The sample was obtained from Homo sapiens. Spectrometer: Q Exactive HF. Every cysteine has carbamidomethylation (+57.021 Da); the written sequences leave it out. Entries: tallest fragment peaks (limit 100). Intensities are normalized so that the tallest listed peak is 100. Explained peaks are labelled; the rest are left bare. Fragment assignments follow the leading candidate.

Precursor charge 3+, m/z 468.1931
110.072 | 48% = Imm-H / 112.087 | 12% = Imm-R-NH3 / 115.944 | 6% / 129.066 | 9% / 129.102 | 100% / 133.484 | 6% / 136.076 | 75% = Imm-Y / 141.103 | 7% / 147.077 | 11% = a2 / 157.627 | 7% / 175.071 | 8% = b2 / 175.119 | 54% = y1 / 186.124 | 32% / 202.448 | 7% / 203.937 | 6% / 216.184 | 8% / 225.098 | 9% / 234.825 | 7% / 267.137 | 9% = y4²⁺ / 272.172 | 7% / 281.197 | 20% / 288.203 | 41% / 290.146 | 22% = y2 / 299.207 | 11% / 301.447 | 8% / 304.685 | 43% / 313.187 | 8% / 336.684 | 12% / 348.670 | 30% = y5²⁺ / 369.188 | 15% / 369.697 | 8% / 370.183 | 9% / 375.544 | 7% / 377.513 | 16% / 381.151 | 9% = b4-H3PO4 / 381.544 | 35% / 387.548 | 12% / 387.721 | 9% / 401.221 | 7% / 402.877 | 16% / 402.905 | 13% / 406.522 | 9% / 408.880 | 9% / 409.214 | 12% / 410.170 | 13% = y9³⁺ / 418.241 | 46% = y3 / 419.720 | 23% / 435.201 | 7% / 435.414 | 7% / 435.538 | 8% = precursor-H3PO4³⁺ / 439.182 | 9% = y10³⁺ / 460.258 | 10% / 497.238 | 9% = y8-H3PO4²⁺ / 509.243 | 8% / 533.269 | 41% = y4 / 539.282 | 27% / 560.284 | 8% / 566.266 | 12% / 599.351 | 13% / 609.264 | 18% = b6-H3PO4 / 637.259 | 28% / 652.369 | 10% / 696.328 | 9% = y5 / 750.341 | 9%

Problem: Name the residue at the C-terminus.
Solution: Arginine, i.e. R.

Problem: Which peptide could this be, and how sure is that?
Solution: SSHS(ph)LDYDKDR
Posterior probability: 90%
Other possibilities: none